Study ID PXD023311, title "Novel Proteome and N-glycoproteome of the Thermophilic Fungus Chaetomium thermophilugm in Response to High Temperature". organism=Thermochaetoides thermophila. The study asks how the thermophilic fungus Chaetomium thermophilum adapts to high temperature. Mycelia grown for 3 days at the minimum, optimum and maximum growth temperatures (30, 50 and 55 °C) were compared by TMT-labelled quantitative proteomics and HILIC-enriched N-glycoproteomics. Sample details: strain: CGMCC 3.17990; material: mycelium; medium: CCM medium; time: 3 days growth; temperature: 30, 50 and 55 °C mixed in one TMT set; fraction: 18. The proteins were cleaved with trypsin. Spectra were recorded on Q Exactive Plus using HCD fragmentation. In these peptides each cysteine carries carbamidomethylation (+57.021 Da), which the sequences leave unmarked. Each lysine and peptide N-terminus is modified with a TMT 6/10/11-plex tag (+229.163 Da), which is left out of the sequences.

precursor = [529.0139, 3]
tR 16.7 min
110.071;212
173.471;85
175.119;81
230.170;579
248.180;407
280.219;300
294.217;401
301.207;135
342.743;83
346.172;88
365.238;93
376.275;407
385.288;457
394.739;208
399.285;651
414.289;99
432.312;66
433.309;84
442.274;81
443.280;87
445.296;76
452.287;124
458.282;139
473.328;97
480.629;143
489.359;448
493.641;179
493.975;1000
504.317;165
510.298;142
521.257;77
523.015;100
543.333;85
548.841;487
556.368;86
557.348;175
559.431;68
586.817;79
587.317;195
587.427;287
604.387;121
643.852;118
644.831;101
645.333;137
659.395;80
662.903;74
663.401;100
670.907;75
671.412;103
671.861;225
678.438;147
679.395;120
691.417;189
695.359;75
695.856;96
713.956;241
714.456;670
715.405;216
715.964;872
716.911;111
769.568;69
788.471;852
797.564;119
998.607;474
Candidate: KPLPSDLK
Assignment confidence: 99%
PTMs: only the fixed ones
Theoretical neutral mass: 1584.0219 Da
Backbone bonds with an ion: 7 of 7
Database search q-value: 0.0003
Measured neutral mass: 1584.020 Da
Peak identities: 788.471 y5, 399.285 b3++, 230.170 cleaved tag, 548.841 b6++, 998.607 y7, 489.359 y2, 376.275 y1, 294.217 b1++, 587.427 b1, 394.739 y5++, 691.417 y4, 604.387 y3, 797.564 b3, 523.015 p-H2O+++, 342.743 b2++, 442.274 y6-H2O++, 769.568 a3, 559.431 a1